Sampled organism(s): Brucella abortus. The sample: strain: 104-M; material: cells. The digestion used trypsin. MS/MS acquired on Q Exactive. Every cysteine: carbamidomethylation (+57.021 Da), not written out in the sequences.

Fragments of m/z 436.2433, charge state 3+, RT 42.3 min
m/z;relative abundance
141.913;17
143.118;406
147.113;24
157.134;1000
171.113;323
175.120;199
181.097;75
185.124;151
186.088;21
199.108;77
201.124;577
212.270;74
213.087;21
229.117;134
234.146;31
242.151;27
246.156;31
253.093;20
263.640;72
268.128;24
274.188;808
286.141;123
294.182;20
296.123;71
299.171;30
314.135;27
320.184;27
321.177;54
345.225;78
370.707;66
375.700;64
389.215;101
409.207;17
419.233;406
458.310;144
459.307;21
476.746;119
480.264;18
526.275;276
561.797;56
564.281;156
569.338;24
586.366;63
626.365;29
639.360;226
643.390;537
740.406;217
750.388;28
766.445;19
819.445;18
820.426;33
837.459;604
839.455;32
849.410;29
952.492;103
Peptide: AIGLDPTLHDVR
Estimated confidence: almost certain, 99%
Mods: none
Molecular formula: C57H95N17O18
Share of listed intensity explained: 70%
Cleavages seen: 10 of 11
From protein: Glycine--tRNA ligase alpha subunit (glyQ, Q57EW2)
Protein's organism: Brucella abortus
Measured neutral mass: 1305.708 Da
Order not shown by the fragments: A1-I2
Annotated peaks: 175.120 y1, 274.188 y2, 389.215 y3, 526.275 y4, 263.640 y4²⁺, 639.360 y5, 320.184 y5²⁺, 740.406 y6, 370.707 y6²⁺, 837.459 y7, 419.233 y7²⁺, 952.492 y8, 476.746 y8²⁺, 561.797 y10²⁺, 242.151 b3, 819.445 y7-H2O, 820.426 y7-NH3, 157.134 a2, 143.118 int. IG-CO, 171.113 int. IG, 181.097 int. PT-H2O, 199.108 int. PT, 213.087 int. DP, 253.093 int. HD, 296.123 int. DPT-H2O, 314.135 int. DPT, 564.281 int. PTLHD
Probably mixed in: DLGQLVAR, charge 2, m/z 436.25; its peaks: 229.117 b2, 246.156 y2, 286.141 b3, 345.225 y3, 458.310 y4, 586.366 y5, 643.390 y6